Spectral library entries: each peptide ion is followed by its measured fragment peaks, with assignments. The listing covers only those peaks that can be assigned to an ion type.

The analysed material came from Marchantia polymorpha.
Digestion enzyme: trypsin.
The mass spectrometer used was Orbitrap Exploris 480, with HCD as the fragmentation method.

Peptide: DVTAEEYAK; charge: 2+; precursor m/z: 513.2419
{129.102, 151} = y1-18
{130.086, 82} = y1-17
{136.075, 75} = Imm-Y
{145.097, 75} = TA-28 internal
{147.113, 129} = y1
{155.081, 67} = TA-18 internal
{173.092, 75} = TA internal
{187.107, 999} = a2
{201.086, 34} = AE internal
{215.102, 156} = b2
{218.149, 73} = y2
{259.091, 43} = EE internal
{298.138, 29} = b3-18
{302.134, 41} = TAE internal
{316.149, 28} = b3
{330.129, 35} = AEE internal
{381.212, 113} = y3
{404.142, 16} = EEY-18 internal
{422.154, 21} = EEY internal
{431.176, 46} = TAEE internal
{493.190, 25} = AEEY internal
{510.252, 78} = y4
{621.285, 34} = y5-18
{639.298, 120} = y5
{710.333, 137} = y6
{811.382, 378} = y7
Match confidence: almost certain, 99%

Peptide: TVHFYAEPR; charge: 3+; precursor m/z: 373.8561
{120.080, 325} = Imm-F
{136.075, 410} = Imm-Y
{136.589, 61} = y2(2+)
{158.092, 57} = y1-17
{173.091, 24} = AE-28 internal
{173.128, 122} = a2
{175.119, 336} = y1
{192.105, 25} = y3-18(2+)
{201.087, 28} = AE internal
{201.123, 26} = b2
{209.139, 34} = VH-28 internal
{237.134, 161} = VH internal
{254.161, 27} = y2-18
{255.144, 162} = y2-17
{257.139, 87} = HF-28 internal
{272.171, 999} = y2
{285.134, 112} = HF internal
{320.171, 114} = b3-18
{338.181, 267} = b3
{383.203, 84} = y3-18
{384.203, 88} = VHF internal
{401.212, 86} = y3
{448.197, 34} = HFY internal
{454.239, 33} = y4-18
{457.255, 34} = a4
{460.224, 61} = y7(2+)
{464.224, 49} = b8-18(2+)
{467.240, 52} = b4-18
{472.250, 229} = y4
{485.250, 109} = b4
{620.321, 30} = a5
{630.301, 37} = b5-18
{635.313, 150} = y5
{648.316, 58} = b5
{701.339, 23} = b6-18
{719.348, 34} = b6
{764.371, 27} = y6-18
{782.381, 233} = y6
Match confidence: almost certain, 99%

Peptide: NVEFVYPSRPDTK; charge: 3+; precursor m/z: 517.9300
{120.081, 208} = Imm-F
{129.102, 116} = y1-18
{130.086, 81} = y1-17
{136.075, 356} = Imm-Y
{147.113, 114} = y1
{186.123, 999} = a2
{197.092, 54} = b2-17
{214.118, 197} = b2
{219.149, 173} = FV-28 internal
{230.150, 39} = y2-18
{247.144, 93} = FV internal
{248.160, 367} = y2
{249.123, 293} = EF-28 internal
{259.107, 79} = EF-18 internal
{277.118, 394} = EF internal
{341.193, 50} = PSR internal
{343.161, 62} = b3
{358.175, 87} = VEF-18 internal
{376.186, 118} = VEF internal
{400.716, 142} = y7(2+)
{460.238, 40} = y4
{482.247, 167} = y8(2+)
{553.272, 194} = PSRPD internal
{703.371, 73} = y6
{782.414, 67} = y7-18
{800.425, 962} = y7
{945.476, 33} = y8-18
{963.487, 508} = y8
{1062.556, 147} = y9
Match confidence: almost certain, 99%

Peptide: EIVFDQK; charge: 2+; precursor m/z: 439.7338
{120.081, 381} = Imm-F
{129.102, 226} = y1-18
{130.086, 83} = y1-17
{147.113, 174} = y1
{185.165, 43} = IV-28 internal
{213.159, 18} = IV internal
{215.139, 999} = a2
{216.098, 11} = DQ-28 internal
{219.149, 173} = VF-28 internal
{225.123, 109} = b2-18
{235.107, 31} = FD-28 internal
{243.133, 149} = b2
{244.092, 82} = DQ internal
{247.144, 138} = VF internal
{257.160, 305} = y2-18
{258.145, 605} = y2-17
{263.102, 77} = FD internal
{269.137, 17} = y4(2+)
{275.171, 515} = y2
{318.670, 30} = y5(2+)
{324.191, 51} = b3-18
{362.170, 107} = VFD internal
{372.188, 26} = y3-18
{373.171, 81} = y3-17
{390.198, 428} = y3
{391.161, 101} = FDQ internal
{490.226, 33} = VFDQ internal
{519.255, 36} = y4-18
{520.239, 66} = y4-17
{537.266, 879} = y4
{618.324, 17} = y5-18
{619.307, 38} = y5-17
{636.334, 595} = y5
{749.420, 20} = y6
Match confidence: almost certain, 99%

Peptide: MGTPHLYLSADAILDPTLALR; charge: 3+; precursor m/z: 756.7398
{131.082, 26} = GT-28 internal
{136.075, 31} = Imm-Y
{159.076, 46} = GT internal
{173.129, 30} = LS-28 internal
{175.119, 137} = y1
{185.128, 31} = AI internal
{189.069, 43} = b2
{201.123, 59} = LS internal
{215.139, 49} = TL internal
{235.119, 51} = PH internal
{274.103, 74} = SAD internal
{314.132, 29} = DPT internal
{335.715, 156} = y6(2+)
{359.240, 47} = y3
{472.323, 26} = y4
{573.370, 36} = y5
{584.774, 43} = b11-18(2+)
{593.782, 136} = b11(2+)
{619.302, 28} = b6-18
{637.310, 59} = b6
{670.423, 999} = y6
{782.358, 31} = b7-18
{785.450, 360} = y7
{800.376, 77} = b7
{898.536, 360} = y8
{913.460, 97} = b8
{982.488, 37} = b9-18
{1000.494, 37} = b9
{1011.618, 57} = y9
{1053.508, 30} = b10-18
{1071.525, 55} = b10
{1186.552, 146} = b11
{1257.592, 255} = b12
{1370.674, 45} = b13
Match confidence: almost certain, 99%